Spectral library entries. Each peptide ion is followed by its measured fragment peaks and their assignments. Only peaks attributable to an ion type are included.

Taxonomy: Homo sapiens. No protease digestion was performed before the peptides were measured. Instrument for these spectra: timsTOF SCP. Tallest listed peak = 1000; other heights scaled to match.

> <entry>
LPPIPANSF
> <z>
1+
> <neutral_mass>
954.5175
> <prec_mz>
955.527
mass/charge, Abundance, ion
280.206, 31, a3
283.144, 42, int(PAN)
308.200, 92, b3
370.178, 100, int(PANS)
393.287, 85, a4
421.282, 93, b4
476.290, 73, int(PPIPA)
517.246, 34, y5-H2O
518.224, 102, y5-NH3
535.253, 1000, y5
589.381, 70, b6
703.413, 79, b7
745.390, 198, y7
824.441, 27, y8-H2O
842.444, 473, y8
938.511, 161, parent-NH3
Estimated confidence: 99%

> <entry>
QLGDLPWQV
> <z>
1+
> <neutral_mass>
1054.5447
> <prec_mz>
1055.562
mass/charge, Abundance, ion
246.147, 29, y2
256.147, 41, int(PW-CO)
284.142, 107, int(PW)
286.139, 16, int(LGD)
315.147, 21, int(WQ)
383.191, 45, int(GDLP)
396.185, 46, b4-H2O
397.172, 113, b4-NH3
412.199, 274, int(PWQ)
414.199, 98, b4
432.226, 61, y3
499.288, 38, a5
509.273, 148, b5-H2O
510.262, 67, b5-NH3
512.251, 108, y4-NH3
525.283, 30, int(LPWQ)
527.285, 135, b5
529.278, 1000, y4
596.343, 17, a6
607.306, 24, b6-NH3
624.338, 73, b6
642.363, 194, y5
782.430, 19, a7
810.421, 87, b7
814.410, 43, y7
910.487, 16, a8
938.482, 41, b8
1037.548, 180, parent-H2O
Estimated confidence: 99%

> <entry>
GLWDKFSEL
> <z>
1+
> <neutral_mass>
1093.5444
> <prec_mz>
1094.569
mass/charge, Abundance, ion
300.173, 56, int(LW)
302.118, 147, int(WD)
357.196, 121, b3
363.204, 44, int(KFS)
391.204, 35, int(DKF)
430.210, 74, int(WDK)
454.202, 44, b4-H2O
472.226, 378, b4
477.244, 51, y4-H2O
492.246, 39, int(KFSE)
577.278, 103, int(WDKF)
582.302, 72, b5-H2O
600.312, 112, b5
605.341, 57, y5-H2O
623.336, 257, y5
729.375, 352, b6-H2O
738.370, 202, y6
747.385, 1000, b6
816.405, 128, b7-H2O
834.418, 170, b7
945.451, 73, b8-H2O
963.454, 218, b8
1077.567, 93, parent-NH3
Estimated confidence: 99%